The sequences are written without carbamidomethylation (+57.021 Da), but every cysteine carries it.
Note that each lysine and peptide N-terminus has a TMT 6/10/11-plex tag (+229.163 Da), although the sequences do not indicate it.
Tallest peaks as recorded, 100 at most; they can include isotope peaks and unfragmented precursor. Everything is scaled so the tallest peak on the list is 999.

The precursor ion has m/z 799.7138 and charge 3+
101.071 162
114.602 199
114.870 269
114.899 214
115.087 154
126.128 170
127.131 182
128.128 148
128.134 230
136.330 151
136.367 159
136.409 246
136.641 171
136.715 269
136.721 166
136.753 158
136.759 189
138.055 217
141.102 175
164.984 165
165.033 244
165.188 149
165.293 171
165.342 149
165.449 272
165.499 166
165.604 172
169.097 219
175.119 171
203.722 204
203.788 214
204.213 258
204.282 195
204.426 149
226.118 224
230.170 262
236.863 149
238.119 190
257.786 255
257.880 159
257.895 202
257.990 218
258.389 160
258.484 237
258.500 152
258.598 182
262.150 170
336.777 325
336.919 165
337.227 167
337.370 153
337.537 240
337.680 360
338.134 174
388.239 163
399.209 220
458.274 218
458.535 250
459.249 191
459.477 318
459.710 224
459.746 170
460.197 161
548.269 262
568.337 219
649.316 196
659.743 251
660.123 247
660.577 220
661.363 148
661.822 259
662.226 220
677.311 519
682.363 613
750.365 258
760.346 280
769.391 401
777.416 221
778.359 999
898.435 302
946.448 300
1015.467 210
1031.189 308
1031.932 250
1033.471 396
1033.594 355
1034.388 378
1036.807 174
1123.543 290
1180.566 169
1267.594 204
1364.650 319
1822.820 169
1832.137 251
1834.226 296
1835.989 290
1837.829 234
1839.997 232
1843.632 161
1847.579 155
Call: ASCETPASPSGPQESPSVHSR (prob. 0.99)
Calculated monoisotopic mass: 2396.1229 Da; Protein match: A disintegrin and metalloproteinase with thrombospondin motifs 5 (Adamts5, Q9R001)
Fragment assignments: y1 (175.119), y2 (262.150), y3 (399.209), y6 (682.363), y7 (769.391), y8 (898.435), y10 (1123.543), y11 (1180.566), y12 (1267.594), y13 (1364.650), b2 (388.239), b3 (548.269), b4 (677.311), b5 (778.359), b7 (946.448), b8 (1033.471), b5-H2O (760.346), b8-H2O (1015.467), a4 (649.316), a5 (750.365), imm(Q) (101.071), intact tag (230.170), reporter ion (126.128), reporter ion (127.131), reporter ion (128.128), reporter ion (128.134)

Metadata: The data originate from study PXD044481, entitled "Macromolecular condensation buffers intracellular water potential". Species sampled: Mus musculus. The sample: material: primary lung fibroblasts; tmt channels: control, hypoosmotic, hyperosmotic, low temperature, high temperature (duplicates) mixed in one run. Digestion protease: trypsin. Fragmentation by HCD; spectra measured on Q Exactive.